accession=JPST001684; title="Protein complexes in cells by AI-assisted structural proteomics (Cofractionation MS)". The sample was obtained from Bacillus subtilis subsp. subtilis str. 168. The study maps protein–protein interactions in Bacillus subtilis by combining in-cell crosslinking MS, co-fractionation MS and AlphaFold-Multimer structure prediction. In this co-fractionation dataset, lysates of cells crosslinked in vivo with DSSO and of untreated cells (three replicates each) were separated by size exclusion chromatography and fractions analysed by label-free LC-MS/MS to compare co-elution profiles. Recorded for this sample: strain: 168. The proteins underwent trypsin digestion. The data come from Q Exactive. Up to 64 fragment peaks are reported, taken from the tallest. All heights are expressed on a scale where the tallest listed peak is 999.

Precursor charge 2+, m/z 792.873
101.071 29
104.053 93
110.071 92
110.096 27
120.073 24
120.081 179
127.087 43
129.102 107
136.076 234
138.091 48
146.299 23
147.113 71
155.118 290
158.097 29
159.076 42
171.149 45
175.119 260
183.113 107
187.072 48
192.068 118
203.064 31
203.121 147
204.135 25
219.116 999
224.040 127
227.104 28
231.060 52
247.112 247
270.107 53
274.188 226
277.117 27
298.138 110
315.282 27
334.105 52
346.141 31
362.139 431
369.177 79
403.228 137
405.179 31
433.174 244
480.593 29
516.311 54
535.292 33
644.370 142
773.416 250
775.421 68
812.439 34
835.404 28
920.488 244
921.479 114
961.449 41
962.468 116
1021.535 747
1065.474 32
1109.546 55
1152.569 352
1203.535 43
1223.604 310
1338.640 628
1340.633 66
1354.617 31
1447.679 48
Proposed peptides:
- M(ox)VDAMTFEQIEVR (very high)
Formula: C67H109N17O23S2
Calculated mass: 1583.7324 Da
Explained intensity: 71%
Backbone bonds with an ion: 11 of 12
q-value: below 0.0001
From protein: NAD kinase 2 (nadK2, O34934)
Organism: Bacillus subtilis
Explained peaks:
101.07: Imm-Q
104.05: Imm-M
120.08: Imm-F
159.08: DA-CO internal
175.12: y1
183.11: b2-CH4SO
187.07: DA internal
219.12: a2
247.11: b2
274.19: y2
277.12: FE internal
298.14: b3-CH4SO
362.14: b3
369.18: b4-CH4SO
403.23: y3
405.18: a4
433.17: b4
516.31: y4
644.37: y5
773.42: y6
920.49: y7
1021.54: y8
1152.57: y9
1223.60: y10
1338.64: y11